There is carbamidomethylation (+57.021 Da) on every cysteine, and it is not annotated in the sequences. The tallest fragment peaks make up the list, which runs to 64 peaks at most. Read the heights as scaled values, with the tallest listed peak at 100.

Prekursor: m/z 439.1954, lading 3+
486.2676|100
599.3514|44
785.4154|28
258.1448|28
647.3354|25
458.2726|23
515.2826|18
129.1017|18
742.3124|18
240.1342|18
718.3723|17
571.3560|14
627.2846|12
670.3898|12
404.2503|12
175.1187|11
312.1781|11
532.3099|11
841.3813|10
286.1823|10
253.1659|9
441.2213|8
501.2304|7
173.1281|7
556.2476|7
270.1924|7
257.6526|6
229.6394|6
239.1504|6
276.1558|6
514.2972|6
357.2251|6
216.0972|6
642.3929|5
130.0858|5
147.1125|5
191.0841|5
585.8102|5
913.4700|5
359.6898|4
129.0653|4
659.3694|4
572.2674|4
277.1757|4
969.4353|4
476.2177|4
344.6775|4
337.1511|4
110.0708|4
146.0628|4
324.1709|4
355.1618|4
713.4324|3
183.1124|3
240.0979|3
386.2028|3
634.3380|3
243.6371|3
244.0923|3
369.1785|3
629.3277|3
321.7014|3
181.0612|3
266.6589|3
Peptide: MSQQVDADEHR, probability 90%
PTMs: none; Theoretical neutral mass: 1314.5623 Da; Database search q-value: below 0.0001; Protein match: ESX-1 secretion-associated protein EspD (espD, P9WJD5); Organism: Mycobacterium tuberculosis; Neutral mass: 1314.564 Da; Order not shown by the fragments: M1-Q3
What each peak is: 110.0708 -> imm H, 175.1187 -> y1, 191.0841 -> a2, 312.1781 -> y2, 441.2213 -> y3, 476.2177 -> y8-H2O 2+, 556.2476 -> y4, 627.2846 -> y5, 742.3124 -> y6, 841.3813 -> y7, 969.4353 -> y8
Looks chimeric with: LRSELADQKEK (3+), giving 147.1125 -> y1, 270.1924 -> b2, 276.1558 -> y2, 357.2251 -> b3, 404.2503 -> y3, 486.2676 -> b4, 532.3099 -> y4, 599.3514 -> b5, 647.3354 -> y5, 670.3898 -> b6, 718.3723 -> y6, 785.4154 -> b7, 913.4700 -> b8

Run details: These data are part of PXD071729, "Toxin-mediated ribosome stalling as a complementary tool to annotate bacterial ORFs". Material from Mycobacterium tuberculosis H37Rv was analysed. The study uses induction of the ribosome-stalling toxin VapC4 in Mycobacterium tuberculosis to find newly synthesized proteins and help annotate open reading frames. A vapC4 expression plasmid was induced (or not) with anhydrotetracycline in a parental strain and a vapBC4 deletion strain, and nascent proteins were labelled and enriched. The proteins were cleaved with trypsin. Instrument used: Orbitrap Eclipse.